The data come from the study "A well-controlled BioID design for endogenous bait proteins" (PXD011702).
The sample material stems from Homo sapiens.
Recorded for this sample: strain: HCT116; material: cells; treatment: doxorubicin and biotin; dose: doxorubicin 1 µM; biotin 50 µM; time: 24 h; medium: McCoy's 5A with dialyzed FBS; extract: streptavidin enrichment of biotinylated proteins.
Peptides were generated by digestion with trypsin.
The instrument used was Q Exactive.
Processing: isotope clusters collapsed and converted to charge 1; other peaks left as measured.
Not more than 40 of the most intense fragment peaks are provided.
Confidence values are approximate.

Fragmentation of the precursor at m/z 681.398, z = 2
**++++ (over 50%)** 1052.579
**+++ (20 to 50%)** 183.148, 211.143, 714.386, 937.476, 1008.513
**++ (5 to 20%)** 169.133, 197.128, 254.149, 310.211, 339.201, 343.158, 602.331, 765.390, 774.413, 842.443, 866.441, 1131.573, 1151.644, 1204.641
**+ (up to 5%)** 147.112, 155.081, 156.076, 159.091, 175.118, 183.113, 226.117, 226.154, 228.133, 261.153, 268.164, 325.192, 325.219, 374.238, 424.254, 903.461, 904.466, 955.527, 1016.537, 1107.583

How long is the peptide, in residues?
12 residues long.

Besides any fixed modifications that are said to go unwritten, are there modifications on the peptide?
The answer is no.

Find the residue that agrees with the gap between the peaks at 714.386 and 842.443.
For a gap of 128.057, the match is glutamine (Q), with residue mass 128.059.

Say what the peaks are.
| m/z | ion |
|---|---|
| 175.12 | y1 |
| 714.39 | y6 |
| 842.44 | y7 |
| 955.53 | y8 |
| 1052.58 | y9 |
| 1151.64 | y10 |
| 211.14 | b2 |
| 310.21 | b3 |
| 183.15 | a2 |
| 169.13 | internal VP-CO |
| 197.13 | internal VP |
| 226.12 | internal QP |
| 339.20 | internal PLQ |

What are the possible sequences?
{"PLVPLQPVTQNR": "confident"}